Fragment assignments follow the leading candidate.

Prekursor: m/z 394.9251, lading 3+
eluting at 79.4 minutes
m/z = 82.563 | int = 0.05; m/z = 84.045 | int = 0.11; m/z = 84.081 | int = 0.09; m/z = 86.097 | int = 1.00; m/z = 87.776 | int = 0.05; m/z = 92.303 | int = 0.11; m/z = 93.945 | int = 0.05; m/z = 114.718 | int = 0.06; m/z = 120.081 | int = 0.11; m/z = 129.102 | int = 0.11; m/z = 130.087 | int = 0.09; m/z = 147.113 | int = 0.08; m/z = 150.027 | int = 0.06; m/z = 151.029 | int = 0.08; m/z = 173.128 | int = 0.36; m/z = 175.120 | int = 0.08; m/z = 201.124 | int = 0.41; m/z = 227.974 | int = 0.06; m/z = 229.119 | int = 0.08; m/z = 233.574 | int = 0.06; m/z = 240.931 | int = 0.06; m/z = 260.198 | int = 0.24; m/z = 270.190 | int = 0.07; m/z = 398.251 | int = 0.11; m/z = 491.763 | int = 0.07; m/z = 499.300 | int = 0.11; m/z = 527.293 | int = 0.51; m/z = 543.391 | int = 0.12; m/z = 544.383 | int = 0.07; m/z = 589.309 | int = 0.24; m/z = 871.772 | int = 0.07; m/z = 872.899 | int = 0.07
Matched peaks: {"147.113": "y1 +K", "260.198": "y2 +L", "543.391": "y5 +ALV", "270.190": "b2 +RL", "398.251": "b3 +Q", "527.293": "b4 +E", "129.102": "y1-H2O", "130.087": "y1-NH3", "499.300": "a4", "84.045": "E-H2O immonium", "84.081": "K-NH3 immonium", "86.097": "L/I immonium"}
Peptide: RLQELALVLK [very strong]
PTMs: none; Chemical formula: C54H99N15O14; Theoretical neutral mass: 1181.7496 Da; Precursor error: +3.3 ppm; Backbone bonds with an ion: 6 of 9; Protein match: Transmembrane protein 120A (Tmem120a, Q8C1E7); Position in protein: 57-66; Protein's organism: Mus musculus; Precursor neutral mass: 1181.753 Da

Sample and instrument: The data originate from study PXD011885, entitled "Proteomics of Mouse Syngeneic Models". The sample material stems from Mus musculus. Experimental condition: strain: CT26; tumor type: colorectal cancer; extract: membrane-enriched fraction. Peptides were produced with trypsin as the protease. Acquisition: HCD on Q Exactive.